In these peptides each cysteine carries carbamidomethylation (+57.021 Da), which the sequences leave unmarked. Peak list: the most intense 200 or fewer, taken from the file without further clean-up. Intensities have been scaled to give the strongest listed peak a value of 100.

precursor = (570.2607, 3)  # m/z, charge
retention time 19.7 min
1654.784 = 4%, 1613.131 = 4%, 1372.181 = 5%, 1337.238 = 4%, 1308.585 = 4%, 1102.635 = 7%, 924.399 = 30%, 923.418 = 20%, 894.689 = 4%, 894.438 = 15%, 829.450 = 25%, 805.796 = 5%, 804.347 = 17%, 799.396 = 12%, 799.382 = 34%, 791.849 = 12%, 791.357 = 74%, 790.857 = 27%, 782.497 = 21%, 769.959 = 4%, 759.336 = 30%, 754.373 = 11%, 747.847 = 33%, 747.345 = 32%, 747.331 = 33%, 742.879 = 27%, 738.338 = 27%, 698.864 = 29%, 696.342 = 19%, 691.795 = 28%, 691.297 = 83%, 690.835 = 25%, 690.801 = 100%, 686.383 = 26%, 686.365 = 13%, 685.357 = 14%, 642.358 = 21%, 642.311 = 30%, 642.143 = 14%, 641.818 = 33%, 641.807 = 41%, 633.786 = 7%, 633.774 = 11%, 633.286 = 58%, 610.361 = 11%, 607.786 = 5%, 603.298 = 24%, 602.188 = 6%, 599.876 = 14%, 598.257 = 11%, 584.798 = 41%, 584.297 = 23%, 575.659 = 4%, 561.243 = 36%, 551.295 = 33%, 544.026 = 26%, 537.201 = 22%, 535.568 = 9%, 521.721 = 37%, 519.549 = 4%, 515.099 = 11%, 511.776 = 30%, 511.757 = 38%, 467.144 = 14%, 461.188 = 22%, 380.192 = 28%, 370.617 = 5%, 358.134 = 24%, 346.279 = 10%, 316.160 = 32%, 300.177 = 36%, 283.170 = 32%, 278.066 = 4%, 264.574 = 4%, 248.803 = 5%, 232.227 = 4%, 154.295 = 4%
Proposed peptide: GASLDGERAS(ph)PEAAAAR
Confidence in the match: probable, 90%
Chemical formula: C65H110N23O29P
From protein: Protein KRBA1 (KRBA1, A5PL33)
Position in protein: 92-108
Taxon: Homo sapiens
Measured neutral mass: 1707.760 Da
Order taken from the database: G1-A2, G6-S10, E12-R17
Fragment matches: [(685.357, "y7"), (633.286, "y12 2+"), (690.801, "y13 2+"), (747.345, "y14 2+"), (790.857, "y15 2+"), (561.243, "b11 2+"), (584.297, "y12-H3PO4 2+"), (641.807, "y13-H3PO4 2+"), (738.338, "y14-H2O 2+"), (633.786, "y12 2+ isotope"), (642.311, "y13-H3PO4 2+ isotope"), (686.365, "y7 isotope"), (691.297, "y13 2+ isotope"), (691.795, "y13 2+ 2nd isotope"), (747.847, "y14 2+ isotope")]

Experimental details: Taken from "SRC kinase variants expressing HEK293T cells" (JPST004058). Origin (species): Homo sapiens. Conditions of this sample: strain: HEK293T; material: cell lysate; extract: TiO2 phosphopeptide enrichment. Digested with trypsin.